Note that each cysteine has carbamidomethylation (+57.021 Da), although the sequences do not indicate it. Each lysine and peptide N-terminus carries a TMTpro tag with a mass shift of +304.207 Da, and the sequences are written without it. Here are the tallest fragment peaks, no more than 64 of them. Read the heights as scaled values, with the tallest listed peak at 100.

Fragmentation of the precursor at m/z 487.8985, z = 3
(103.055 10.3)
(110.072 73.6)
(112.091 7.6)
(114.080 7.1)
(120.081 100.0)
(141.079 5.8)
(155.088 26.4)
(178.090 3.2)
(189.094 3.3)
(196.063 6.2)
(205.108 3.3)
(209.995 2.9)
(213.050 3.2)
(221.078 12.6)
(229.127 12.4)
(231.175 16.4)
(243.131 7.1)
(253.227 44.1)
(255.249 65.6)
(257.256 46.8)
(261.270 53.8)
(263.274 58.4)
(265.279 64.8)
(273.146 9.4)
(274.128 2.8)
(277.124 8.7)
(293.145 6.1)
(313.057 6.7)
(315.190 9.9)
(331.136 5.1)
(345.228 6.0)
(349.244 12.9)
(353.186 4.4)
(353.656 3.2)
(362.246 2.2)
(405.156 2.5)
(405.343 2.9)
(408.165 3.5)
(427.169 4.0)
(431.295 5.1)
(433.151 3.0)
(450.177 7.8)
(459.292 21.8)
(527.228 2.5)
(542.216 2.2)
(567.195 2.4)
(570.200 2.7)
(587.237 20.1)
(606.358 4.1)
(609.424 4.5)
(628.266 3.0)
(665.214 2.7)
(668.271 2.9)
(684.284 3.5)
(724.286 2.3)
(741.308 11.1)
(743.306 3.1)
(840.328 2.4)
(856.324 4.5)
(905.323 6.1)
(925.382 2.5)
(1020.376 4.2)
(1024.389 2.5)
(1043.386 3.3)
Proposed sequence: PGFDGPHCDR (0.75)
Identified fragments: 110.072: imm(H) | 120.081: imm(F) | 431.295: a(2) | 433.151: y(3)-NH3 | 450.177: y(3) | 459.292: b(2) | 570.200: y(4)-NH3 | 587.237: y(4) | 606.358: b(3) | 684.284: y(5) | 724.286: y(6)-NH3 | 741.308: y(6) | 856.324: y(7) | 1043.386: y(9)-NH3

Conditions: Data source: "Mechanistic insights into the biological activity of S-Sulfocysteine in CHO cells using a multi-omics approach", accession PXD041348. The sample was prepared from Cricetulus griseus. The sample: run type: fraction series; strain: CHO-K1 GS; material: cells; extract: tryptic peptides, high pH reversed-phase fraction; fraction: fraction 2. The digesting enzyme was trypsin. MS instrument: timsTOF Pro.